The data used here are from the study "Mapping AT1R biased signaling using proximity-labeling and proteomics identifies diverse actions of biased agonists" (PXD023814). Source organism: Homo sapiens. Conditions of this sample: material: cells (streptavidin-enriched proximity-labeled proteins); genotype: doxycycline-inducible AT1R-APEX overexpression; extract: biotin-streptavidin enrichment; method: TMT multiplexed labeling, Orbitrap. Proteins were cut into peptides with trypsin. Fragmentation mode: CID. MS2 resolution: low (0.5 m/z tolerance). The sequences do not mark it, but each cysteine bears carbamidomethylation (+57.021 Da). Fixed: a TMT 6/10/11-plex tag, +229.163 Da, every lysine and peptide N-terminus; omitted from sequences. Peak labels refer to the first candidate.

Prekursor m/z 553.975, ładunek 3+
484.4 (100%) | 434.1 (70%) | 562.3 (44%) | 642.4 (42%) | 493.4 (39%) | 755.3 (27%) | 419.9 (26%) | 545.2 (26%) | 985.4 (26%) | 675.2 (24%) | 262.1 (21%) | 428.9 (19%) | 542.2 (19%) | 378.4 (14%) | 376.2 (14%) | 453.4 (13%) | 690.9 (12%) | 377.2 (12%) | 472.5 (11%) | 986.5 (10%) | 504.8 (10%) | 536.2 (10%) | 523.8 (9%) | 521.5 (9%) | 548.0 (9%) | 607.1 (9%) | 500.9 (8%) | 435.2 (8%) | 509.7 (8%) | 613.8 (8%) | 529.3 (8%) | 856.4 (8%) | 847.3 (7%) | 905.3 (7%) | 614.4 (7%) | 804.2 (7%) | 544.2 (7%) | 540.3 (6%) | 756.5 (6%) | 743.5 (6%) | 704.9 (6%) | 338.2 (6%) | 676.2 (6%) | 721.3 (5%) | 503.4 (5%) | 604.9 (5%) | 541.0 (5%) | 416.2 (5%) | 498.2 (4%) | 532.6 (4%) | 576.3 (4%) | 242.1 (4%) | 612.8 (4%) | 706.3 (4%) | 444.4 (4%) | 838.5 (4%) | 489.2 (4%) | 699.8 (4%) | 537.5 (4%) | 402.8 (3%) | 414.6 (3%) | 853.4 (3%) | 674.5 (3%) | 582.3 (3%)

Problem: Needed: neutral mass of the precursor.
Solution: A neutral mass of 1658.903 Da follows from (m/z − 1.00728) × 3.

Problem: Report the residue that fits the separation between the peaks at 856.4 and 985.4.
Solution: With a residue mass of 129.0, glutamate (E) matches the gap of 129.0.

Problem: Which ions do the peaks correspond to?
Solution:
mz,ion
262.1,y2 +SR
434.1,y4 +GD
562.3,y5 +Q
675.2,y6 +L
338.2,y6^2
804.2,y7 +E
402.8,y7^2
905.3,y8 +T
453.4,y8^2
509.7,y9^2 +L
529.3,b3 +GEI
755.3,b5 +LL
378.4,b5^2
856.4,b6 +T
428.9,b6^2
985.4,b7 +E
493.4,b7^2
699.8,b11^2
743.5,b12^2 +S
544.2,y5-18
545.2,y5-17
500.9,y9-18^2
838.5,b6-18
419.9,b6-18^2
484.4,b7-18^2
690.9,b11-18^2
642.4,b4 or b10^2
548.0,precursor-18^3
435.2,y4+i
676.2,y6+i
756.5,b5+i
986.5,b7+i

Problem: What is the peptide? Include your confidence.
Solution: GEILLTELQGDSR
Conf.: 99%

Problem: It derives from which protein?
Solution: Serine/threonine-protein kinase N2 (PKN2, Q16513), residues 8 to 20.

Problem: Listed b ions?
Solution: b3, b5, b6, b7, b11 and b12.

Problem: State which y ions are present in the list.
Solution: y2, y4, y5, y6, y7, y8 and y9.